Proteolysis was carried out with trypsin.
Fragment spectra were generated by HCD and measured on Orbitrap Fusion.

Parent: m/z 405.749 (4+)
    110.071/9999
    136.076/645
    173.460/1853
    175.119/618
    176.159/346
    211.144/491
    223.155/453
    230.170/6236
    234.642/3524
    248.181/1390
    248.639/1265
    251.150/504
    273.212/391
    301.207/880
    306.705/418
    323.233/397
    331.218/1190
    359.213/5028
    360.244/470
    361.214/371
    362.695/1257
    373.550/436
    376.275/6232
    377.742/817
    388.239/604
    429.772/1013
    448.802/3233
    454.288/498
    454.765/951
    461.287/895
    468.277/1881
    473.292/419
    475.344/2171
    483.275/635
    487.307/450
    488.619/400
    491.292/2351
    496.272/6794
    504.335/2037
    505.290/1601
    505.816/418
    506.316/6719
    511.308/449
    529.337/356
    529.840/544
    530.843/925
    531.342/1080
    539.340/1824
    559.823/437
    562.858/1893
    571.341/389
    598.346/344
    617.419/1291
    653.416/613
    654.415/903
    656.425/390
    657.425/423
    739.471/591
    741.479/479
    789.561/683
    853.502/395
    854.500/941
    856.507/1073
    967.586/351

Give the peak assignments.
376.275 [y1+], 539.340 [y2+], 448.802 [y3++], 506.316 [y4++], 562.858 [y5++], 359.213 [b1+], 496.272 [b2+], 248.639 [b2++], 362.695 [b4++], 361.214 [b5+++], 331.218 [a1+], 468.277 [a2+], 223.155 [internal HI-CO], 251.150 [internal HI], 473.292 [internal DK(tmt)], 110.071 [immonium H], 136.076 [immonium Y], 230.170 [tag ion]

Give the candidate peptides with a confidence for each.
(tmt)-EHIDK(tmt)YK(tmt)
Certainty: 99%

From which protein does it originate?
Medium-chain specific acyl-CoA dehydrogenase, mitochondrial (ACADM, P11310), residues 414 to 420.

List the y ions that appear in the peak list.
y1, y2, y3, y4 and y5.